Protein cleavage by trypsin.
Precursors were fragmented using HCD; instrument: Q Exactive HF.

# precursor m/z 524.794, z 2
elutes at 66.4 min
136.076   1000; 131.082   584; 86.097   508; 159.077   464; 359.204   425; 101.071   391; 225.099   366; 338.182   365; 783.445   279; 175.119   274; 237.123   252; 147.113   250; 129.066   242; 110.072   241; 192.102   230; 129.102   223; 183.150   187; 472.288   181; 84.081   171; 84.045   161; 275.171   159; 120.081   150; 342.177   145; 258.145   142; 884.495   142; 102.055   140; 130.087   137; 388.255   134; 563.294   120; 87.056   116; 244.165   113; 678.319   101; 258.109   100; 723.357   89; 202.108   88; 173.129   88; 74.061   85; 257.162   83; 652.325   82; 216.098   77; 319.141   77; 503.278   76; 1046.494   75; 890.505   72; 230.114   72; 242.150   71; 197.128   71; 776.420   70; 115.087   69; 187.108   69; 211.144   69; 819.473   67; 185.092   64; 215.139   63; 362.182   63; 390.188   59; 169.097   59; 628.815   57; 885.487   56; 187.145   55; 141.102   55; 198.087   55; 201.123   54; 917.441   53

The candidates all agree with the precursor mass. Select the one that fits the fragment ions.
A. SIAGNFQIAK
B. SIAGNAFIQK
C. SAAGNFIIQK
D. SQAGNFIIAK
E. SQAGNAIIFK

C, that is, SAAGNFIIQK.

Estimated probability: 99%
Fragment assignments: 84.045 Imm-Q-NH3 | 84.081 Imm-K-NH3 | 86.097 Imm-L/I | 87.056 Imm-N | 101.071 Imm-Q | 120.081 Imm-F | 129.102 y1-H2O | 130.087 y1-NH3 | 131.082 a2 | 147.113 y1 | 159.077 b2 | 230.114 b3 | 257.162 y2-H2O | 258.145 y2-NH3 | 275.171 y2 | 319.141 internal GNF | 388.255 y3 | 819.473 y7 | 890.505 y8